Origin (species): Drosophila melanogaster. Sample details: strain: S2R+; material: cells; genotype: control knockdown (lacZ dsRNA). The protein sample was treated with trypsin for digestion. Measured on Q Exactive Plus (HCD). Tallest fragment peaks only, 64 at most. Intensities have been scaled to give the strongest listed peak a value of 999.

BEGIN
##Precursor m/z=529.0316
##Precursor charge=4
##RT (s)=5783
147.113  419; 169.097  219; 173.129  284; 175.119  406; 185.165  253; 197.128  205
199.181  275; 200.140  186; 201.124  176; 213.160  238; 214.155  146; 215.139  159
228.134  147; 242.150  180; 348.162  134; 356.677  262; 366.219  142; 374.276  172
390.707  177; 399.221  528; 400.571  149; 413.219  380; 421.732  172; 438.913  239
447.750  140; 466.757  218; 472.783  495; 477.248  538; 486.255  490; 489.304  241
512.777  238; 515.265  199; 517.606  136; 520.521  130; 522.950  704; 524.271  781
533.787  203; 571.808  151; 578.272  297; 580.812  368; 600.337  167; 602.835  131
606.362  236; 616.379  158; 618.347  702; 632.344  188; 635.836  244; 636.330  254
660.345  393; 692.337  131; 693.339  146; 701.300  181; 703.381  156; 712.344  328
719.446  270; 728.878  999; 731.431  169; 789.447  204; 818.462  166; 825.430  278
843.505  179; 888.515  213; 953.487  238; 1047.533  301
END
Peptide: KAHVM[Oxidation]EIQLN[Deamidated]GGSIEDKVK
How sure: 0.98
Not ruled out: none
Mods: oxidation on M5 and deamidation on N10 | Molecular formula: C90H153N25O31S | Theoretical neutral mass: 2112.0885 Da | Precursor mass error: +4.2 ppm | Cleavages seen: 12 of 18 | Precursor neutral mass: 2112.097 Da | Stretches of unproven order: K1-A2, H3-E6, K17-V18
Fragment matches: 147.11 is y1, 374.28 is y3, 489.30 is y4, 618.35 is y5, 731.43 is y6, 366.22 is y6^2+, 818.46 is y7, 466.76 is y9^2+, 1047.53 is y10, 524.27 is y10^2+, 580.81 is y11^2+, 200.14 is b2, 712.34 is b6, 356.68 is b6^2+, 825.43 is b7, 413.22 is b7^2+, 953.49 is b8, 477.25 is b8^2+, 533.79 is b9^2+, 600.34 is y5-H2O, 515.27 is y10-H2O^2+, 571.81 is y11-H2O^2+, 635.84 is y12-H2O^2+, 636.33 is y12-NH3^2+, 348.16 is b6-NH3^2+, 173.13 is internal SI-CO, 201.12 is internal SI, 214.16 is internal IQ-CO, 242.15 is internal IQ, 486.26 is internal IEDK